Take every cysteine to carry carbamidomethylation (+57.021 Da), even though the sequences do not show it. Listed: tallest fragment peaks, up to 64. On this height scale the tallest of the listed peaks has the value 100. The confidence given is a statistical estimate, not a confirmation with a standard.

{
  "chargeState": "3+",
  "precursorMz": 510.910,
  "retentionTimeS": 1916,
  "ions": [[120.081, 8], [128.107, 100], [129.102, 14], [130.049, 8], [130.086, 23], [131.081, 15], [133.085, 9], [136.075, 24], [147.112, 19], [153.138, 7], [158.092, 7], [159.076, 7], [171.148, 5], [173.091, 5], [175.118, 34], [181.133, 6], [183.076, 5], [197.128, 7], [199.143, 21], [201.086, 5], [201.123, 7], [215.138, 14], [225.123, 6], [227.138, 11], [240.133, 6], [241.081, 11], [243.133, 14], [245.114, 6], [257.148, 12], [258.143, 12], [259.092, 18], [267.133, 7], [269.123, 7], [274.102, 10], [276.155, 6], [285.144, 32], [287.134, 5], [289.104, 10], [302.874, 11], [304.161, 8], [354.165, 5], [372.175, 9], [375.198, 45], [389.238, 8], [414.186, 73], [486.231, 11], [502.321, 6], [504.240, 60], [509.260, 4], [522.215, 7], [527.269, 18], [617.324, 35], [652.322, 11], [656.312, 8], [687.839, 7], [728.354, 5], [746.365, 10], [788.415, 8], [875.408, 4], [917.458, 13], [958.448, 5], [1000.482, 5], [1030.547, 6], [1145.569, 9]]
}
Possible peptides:
  (ac)-IEELEEEIEAER | uncertain, 40%
  (ac)-IEELEEELEAER | uncertain, 40%
  none of these | outside chance, 20%
Mass alone cannot separate the I and L versions.
Neutral mass: 1529.708 Da
Fragment assignments (best match):
mz,ion
128.107,a1
158.092,y1-NH3
173.091,int(EA-CO)
175.118,y1
183.076,int(EA-H2O)
201.086,int(EA)
215.138,int(EL-CO)
225.123,int(EL-H2O)
241.081,int(EE-H2O)
243.133,int(EL)
257.148,a2
259.092,int(EE)
267.133,b2-H2O
285.144,b2
287.134,y2-NH3
304.161,y2
354.165,int(EEL-H2O)
372.175,int(EEL)
375.198,y3
414.186,b3
486.231,y4-H2O
504.240,y4
509.260,b4-H2O
527.269,b4
617.324,y5
656.312,b5
728.354,y6-H2O
746.365,y6
875.408,y7

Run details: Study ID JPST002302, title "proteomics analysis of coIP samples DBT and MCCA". The specimen is from Mus musculus. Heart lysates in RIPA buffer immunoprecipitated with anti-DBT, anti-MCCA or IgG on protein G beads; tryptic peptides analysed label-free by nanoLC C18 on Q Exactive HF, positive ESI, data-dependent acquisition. Experimental condition: genotype: wild type; treatment: anti-MCCA antibody pull-down. Cleavage enzyme: trypsin. Fragmentation = HCD.